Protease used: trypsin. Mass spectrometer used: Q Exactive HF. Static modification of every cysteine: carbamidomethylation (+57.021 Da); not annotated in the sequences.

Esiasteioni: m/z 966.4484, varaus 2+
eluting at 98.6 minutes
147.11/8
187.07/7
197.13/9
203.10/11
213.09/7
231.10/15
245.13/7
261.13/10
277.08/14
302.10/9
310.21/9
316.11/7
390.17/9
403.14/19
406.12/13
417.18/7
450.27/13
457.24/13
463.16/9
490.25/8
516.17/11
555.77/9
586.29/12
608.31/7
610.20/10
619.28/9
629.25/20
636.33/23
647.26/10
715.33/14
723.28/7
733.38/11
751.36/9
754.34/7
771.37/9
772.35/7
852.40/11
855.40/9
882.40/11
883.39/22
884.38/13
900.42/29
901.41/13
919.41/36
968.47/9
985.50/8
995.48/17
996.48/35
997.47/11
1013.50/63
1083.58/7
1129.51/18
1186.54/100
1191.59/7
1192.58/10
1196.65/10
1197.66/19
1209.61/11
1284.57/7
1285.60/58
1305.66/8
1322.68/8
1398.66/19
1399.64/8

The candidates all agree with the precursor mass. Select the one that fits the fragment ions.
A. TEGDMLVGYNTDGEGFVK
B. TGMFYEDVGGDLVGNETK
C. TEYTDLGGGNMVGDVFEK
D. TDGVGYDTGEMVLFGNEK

A: TEGDMLVGYNTDGEGFVK.

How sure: 0.90
Peak annotations: 147.11: y(1), 203.10: a(2), 213.09: b(2)-H2O, 231.10: b(2), 302.10: internal EGD, 403.14: b(4), 417.18: internal GDML, 450.27: y(4), 516.17: b(5)-H2O, 619.28: a(6), 629.25: b(6)-H2O, 636.33: y(6), 647.26: b(6), 751.36: y(7), 852.40: y(8), 1129.51: y(10), 1186.54: y(11), 1285.60: y(12), 1398.66: y(13)
Probable co-eluting peptide: QLQHTYEIPVLM(ox)EEGE (2+), giving 463.16: y(4), 608.31: b(5), 723.28: y(6), 771.37: b(6), 900.42: b(7), 1013.50: b(8), 1209.61: b(10)